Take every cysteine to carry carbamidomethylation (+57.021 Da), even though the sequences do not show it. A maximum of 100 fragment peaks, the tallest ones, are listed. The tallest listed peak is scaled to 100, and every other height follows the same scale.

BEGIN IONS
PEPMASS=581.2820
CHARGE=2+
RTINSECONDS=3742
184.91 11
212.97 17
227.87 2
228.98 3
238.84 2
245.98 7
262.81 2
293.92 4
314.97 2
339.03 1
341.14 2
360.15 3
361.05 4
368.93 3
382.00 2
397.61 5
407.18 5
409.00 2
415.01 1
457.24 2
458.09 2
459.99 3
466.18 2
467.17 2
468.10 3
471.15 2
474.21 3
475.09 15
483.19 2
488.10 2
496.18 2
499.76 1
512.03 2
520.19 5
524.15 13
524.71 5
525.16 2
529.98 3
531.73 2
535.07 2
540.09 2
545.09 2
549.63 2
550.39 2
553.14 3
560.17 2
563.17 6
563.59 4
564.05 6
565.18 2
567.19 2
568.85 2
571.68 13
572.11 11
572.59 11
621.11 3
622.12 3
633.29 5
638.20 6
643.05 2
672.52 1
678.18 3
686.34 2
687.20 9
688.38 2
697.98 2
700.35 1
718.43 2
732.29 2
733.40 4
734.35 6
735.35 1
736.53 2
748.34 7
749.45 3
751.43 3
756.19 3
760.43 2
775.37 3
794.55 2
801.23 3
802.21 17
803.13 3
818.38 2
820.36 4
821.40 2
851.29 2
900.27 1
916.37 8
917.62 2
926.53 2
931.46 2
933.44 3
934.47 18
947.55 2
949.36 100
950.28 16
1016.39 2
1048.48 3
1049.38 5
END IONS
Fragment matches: a2 (184.91); b2 (212.97); y2-17 (228.98); y2 (245.98); b3 (360.15); y3 (361.05); b4-18 (457.24); b4 (475.09); y4 (524.15); p-18(2+) (572.11); b5 (638.20); y5 (687.20); y5 M+1 (688.38); b6 (801.23); y6 (802.21); y6 M+1 (803.13); b7 (916.37); y7 (949.36); y7 M+1 (950.28); y8 (1048.48)
Best match: LVFDYYDAR
Reliability: 0.99
Calculated mass: 1160.5502 Da
Error: -0.7 ppm
Intensity explained: 50%
Cleavages seen: 7 of 8
Neutral mass: 1160.549 Da

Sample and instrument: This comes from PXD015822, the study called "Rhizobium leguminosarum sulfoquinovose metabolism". Sample from Rhizobium cf. leguminosarum. Recorded for this sample: material: whole cell lysate; treatment: sulfoquinovose. Proteins were cut into peptides with trypsin. Fragment spectra were generated by CID and measured on LTQ Orbitrap Elite. Low-resolution MS/MS; allow 0.5 m/z on fragment masses.